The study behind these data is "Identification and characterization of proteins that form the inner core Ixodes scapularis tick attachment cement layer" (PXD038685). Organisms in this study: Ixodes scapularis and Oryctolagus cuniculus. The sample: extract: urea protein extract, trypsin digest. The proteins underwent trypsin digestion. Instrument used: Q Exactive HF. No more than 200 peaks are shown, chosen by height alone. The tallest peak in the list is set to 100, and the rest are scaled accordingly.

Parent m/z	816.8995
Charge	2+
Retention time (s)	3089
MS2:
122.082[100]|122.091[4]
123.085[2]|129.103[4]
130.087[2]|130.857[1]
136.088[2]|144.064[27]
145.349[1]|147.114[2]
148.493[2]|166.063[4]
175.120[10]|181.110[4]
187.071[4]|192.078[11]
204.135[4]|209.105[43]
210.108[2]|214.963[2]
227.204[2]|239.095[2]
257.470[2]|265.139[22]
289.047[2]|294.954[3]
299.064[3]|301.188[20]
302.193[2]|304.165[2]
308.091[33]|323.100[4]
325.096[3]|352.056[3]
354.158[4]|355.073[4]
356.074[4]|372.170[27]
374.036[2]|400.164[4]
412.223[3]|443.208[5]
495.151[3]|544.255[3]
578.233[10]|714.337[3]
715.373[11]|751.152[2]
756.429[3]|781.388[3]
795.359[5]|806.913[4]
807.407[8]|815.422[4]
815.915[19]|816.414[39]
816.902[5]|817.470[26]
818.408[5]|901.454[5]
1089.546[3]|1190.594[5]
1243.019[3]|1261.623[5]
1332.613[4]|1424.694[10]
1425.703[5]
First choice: AHYATSTWSAQQPGK (prob. 99%)
Modified residues: none
Elemental formula: C72H105N21O23
Monoisotopic mass: 1631.7692 Da
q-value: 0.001
Neutral mass: 1631.784 Da
Cleavage: one end was not made by the enzyme
Residues the ladder does not order: S6-T7, S9-Q12
Assignments: y1-H2O (129.103), y1-NH3 (130.087), y1 (147.114), a2 (181.110), y2 (204.135), b2 (209.105), b2 M+1 (210.108), y3 (301.188), y3 M+1 (302.193), b3-H2O (354.158), b3 (372.170), y4-NH3 (412.223), b4 (443.208), b5 (544.255), b7-H2O (714.337), y7 (715.373), y14 2+ (781.388), precursor 2+ (816.902), y8 (901.454), y10 (1089.546), y11 (1190.594), y12 (1261.623), b12 (1332.613), y13 (1424.694), y13 M+1 (1425.703)